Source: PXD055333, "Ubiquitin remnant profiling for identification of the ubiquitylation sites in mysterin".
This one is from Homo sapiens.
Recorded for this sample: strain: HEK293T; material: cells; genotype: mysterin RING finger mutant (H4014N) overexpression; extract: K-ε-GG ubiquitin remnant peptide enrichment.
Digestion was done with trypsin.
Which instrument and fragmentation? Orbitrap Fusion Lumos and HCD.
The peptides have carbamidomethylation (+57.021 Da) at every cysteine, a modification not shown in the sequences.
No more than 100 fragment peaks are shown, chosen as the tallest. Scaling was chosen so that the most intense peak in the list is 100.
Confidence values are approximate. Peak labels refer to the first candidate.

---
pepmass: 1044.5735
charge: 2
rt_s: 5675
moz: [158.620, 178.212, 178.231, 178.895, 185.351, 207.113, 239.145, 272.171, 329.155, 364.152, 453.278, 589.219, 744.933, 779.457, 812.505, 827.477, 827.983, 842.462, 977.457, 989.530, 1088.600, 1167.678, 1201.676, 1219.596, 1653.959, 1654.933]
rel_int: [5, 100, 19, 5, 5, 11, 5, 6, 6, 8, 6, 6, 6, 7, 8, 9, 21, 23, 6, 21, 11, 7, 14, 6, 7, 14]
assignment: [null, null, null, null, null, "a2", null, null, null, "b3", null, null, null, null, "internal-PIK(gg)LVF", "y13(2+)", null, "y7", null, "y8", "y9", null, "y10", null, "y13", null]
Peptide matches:
1) SFEAPIK(gg)LVFPQDLLEK (confidence 0.90)
PTMs: a diglycine remnant of ubiquitin on K7; Monoisotopic mass: 2087.1303 Da; Neutral mass: 2087.132 Da; Stretches of unproven order: S1-E3, P5-K7, P11-K17